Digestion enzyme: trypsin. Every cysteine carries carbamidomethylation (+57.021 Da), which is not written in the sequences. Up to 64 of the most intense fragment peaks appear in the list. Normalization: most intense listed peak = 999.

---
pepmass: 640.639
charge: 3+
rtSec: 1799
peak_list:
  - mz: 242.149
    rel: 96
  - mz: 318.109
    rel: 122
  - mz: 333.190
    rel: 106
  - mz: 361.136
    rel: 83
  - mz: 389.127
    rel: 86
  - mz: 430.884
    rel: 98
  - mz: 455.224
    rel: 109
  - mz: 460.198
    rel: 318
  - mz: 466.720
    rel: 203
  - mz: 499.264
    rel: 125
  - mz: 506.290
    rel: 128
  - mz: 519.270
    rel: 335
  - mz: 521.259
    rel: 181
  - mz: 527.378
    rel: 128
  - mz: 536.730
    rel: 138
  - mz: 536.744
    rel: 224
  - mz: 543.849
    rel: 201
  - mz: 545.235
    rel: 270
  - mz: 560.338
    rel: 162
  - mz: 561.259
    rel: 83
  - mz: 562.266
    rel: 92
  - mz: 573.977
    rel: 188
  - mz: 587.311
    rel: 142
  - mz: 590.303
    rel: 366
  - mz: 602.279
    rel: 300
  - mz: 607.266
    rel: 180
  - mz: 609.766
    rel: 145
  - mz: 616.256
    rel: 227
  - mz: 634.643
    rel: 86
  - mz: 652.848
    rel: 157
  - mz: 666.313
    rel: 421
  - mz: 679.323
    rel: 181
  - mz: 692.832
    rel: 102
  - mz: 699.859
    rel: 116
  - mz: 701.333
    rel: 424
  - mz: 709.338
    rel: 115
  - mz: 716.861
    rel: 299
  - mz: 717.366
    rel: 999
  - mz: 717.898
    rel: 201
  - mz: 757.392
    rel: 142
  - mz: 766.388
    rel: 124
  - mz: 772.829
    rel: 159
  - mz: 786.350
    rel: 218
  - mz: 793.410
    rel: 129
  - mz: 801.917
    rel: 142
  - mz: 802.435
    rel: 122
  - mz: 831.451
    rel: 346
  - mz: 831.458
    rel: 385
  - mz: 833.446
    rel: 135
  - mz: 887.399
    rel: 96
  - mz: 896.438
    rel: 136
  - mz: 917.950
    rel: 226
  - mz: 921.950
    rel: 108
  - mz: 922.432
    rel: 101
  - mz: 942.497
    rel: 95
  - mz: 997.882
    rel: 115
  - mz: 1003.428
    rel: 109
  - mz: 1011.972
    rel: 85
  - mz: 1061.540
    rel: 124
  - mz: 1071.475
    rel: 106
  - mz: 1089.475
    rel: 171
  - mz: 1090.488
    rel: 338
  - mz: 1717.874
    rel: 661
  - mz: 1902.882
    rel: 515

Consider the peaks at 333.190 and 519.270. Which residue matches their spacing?
Here the gap is 186.080, a match for tryptophan (W) with its residue mass of 186.079.

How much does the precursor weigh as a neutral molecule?
1918.895 Da, obtained as 3 × (m/z − 1.00728).

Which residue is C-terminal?
K, that is, lysine.

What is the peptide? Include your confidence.
- SDDAVQKDTELQAWWK (very high, 99%)

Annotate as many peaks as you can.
{"1717.87": "y(14)", "701.33": "b(13)^2+", "590.30": "y(4)", "831.45": "y(6)", "519.27": "y(3)", "716.86": "y(11)^2+", "545.24": "b(10)^2+", "616.26": "b(6)", "1089.48": "b(10)", "652.85": "y(10)^2+", "757.39": "y(12)-18^2+", "801.92": "y(13)^2+", "536.73": "b(10)-17^2+", "793.41": "y(13)-17^2+", "499.26": "int LQAW", "766.39": "y(12)^2+", "1061.54": "y(8)", "333.19": "y(2)", "1071.48": "b(10)-18", "887.40": "b(15)^2+", "942.50": "y(7)-18", "389.13": "b(4)", "634.64": "precursor-18^3+", "361.14": "a(4)"}